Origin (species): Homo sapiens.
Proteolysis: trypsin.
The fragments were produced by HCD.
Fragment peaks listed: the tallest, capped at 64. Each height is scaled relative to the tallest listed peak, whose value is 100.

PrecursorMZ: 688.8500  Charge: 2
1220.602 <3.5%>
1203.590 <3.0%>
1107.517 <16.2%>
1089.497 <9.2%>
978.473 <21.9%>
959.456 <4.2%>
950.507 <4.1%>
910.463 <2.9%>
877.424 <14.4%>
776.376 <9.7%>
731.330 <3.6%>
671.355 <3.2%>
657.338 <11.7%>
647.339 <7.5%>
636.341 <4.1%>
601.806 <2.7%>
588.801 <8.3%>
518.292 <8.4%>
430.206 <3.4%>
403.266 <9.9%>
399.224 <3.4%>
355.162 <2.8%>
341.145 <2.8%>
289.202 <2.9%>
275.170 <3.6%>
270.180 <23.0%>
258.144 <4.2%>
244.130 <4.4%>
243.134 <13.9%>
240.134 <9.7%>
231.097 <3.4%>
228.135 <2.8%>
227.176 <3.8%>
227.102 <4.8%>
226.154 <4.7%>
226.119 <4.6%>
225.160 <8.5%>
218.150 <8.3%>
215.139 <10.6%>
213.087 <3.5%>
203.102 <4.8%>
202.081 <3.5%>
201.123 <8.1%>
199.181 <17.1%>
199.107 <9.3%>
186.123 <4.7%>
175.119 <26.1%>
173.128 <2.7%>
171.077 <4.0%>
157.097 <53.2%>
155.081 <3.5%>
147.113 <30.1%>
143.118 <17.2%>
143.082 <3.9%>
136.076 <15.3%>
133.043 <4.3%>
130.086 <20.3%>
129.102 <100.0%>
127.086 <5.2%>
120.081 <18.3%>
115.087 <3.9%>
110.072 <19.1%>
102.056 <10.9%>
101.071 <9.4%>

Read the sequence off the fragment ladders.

Neutral mass 1375.685 Da (precursor m/z 688.8500, 2+).

y-ion ladder, read starting at the C-terminus, from H2O plus a proton (19.018):
y1 147.113: +128.095 = K
y2 275.170: +128.057 = Q
y3 403.266: +128.096 = K
y4 518.292: +115.026 = D
y5 647.339: +129.047 = E
y6 776.376: +129.037 = E
y7 877.424: +101.048 = T
y8 978.473: +101.049 = T
y9 1107.517: +129.044 = E
y10 1220.602: +113.085 = L/I
Intact peptide (MH+) less the final y ion: 156.09 = possibly R, or G + V

We read the b series from the N-terminus, starting from a proton (1.007):
b? 157.097: +156.090 = possibly R, or G + V
b? 270.180: +113.083 = L/I
b? 399.224: +129.044 = E

Result: (156.090 Da)LETTEEDKQK, incomplete where a mass is shown. Read L as L or I.

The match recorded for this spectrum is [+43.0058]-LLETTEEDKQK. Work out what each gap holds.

- [+43.0058]-L: calculated 156.090, observed 156.090
Total: 1375.683 Da calculated, 1375.685 Da from the precursor.

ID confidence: 99%
Assigned peaks: 147.11 (y1), 275.17 (y2), 403.27 (y3), 518.29 (y4), 647.34 (y5), 776.38 (y6), 877.42 (y7), 978.47 (y8), 1107.52 (y9), 1220.60 (y10), 157.10 (b1), 270.18 (b2), 399.22 (b3), 130.09 (y1-NH3), 258.14 (y2-NH3), 430.21 (y7-H2O++), 1089.50 (y9-H2O), 129.10 (a1), 203.10 (int TT), 213.09 (int ET-H2O), 215.14 (int LE-CO), 231.10 (int ET), 243.13 (int LE), 244.13 (int DK), 101.07 (imm(Q)), 102.06 (imm(E))